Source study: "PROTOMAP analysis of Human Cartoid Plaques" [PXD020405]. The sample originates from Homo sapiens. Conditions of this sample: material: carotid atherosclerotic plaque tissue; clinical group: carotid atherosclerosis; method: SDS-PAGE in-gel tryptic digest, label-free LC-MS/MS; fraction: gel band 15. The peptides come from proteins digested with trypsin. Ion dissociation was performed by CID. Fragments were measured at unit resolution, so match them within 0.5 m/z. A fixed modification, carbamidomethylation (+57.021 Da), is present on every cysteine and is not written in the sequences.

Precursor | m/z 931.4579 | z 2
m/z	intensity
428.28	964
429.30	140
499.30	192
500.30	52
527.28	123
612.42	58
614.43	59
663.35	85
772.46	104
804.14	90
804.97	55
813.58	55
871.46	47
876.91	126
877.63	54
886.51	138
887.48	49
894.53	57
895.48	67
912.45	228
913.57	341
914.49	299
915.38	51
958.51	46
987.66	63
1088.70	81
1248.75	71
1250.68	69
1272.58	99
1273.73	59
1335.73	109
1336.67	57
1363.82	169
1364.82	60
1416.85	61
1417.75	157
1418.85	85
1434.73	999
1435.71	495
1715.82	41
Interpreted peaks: y4 428.28; y6 +LA 612.42; y7 +C 772.46; y8 +N 886.51; y9 +T 987.66; y10 +T 1088.70; y11 +C 1248.75; y12 +S 1335.73; b5 527.28; b6 +S 614.43; b11 1250.68; b12 +L 1363.82; b13 +A 1434.73; b16 +PLA 1715.82; b9-H2O 958.51; b13-H2O 1416.85; b13-NH3 1417.75; y5 or a5 499.30; y4 13C 429.30; y8 13C 887.48; y12 13C 1336.67; b12 13C 1364.82; b13-NH3 13C 1418.85; b13 13C 1435.71
Sequences that fit:
1. (fo)-IISNASCTTNCLAPLAK | very likely, 90%
Modified residues: formylation on the N-terminus; Calculated monoisotopic mass: 1860.9074 Da; From protein: Glyceraldehyde-3-phosphate dehydrogenase (GAPDH, P04406); Taxon: Homo sapiens; Residues whose order the peaks leave open: I1-A5, P14-A16